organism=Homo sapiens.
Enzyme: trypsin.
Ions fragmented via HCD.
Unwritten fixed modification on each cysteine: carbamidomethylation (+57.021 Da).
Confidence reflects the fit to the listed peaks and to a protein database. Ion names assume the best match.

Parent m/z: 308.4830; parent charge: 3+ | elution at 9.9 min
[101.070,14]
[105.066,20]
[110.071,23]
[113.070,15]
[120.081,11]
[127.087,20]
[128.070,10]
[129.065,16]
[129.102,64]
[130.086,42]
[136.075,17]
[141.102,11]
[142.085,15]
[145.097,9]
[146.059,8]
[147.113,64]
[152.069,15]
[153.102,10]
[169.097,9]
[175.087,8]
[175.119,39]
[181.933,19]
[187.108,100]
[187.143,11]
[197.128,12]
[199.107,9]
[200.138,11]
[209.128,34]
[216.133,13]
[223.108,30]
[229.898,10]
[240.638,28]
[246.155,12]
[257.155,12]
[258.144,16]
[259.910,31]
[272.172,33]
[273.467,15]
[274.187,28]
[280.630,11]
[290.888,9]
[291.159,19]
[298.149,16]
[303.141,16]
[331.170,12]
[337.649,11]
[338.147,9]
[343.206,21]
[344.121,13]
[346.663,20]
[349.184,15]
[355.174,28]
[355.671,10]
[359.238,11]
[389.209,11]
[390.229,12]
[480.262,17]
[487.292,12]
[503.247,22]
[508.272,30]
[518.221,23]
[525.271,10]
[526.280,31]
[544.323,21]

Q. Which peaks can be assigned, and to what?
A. 110.071 (imm H); 175.119 (y1); 187.108 (a2); 240.638 (y4²⁺); 272.172 (y2); 298.149 (y5²⁺); 343.206 (y3); 346.663 (y6-NH3²⁺); 355.174 (y6²⁺); 480.262 (y4)

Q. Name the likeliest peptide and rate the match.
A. DVNDHAPR, probability 99%

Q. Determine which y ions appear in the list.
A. y1, y2, y3, y4, y5 and y6.

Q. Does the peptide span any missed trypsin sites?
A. Missed sites: 0.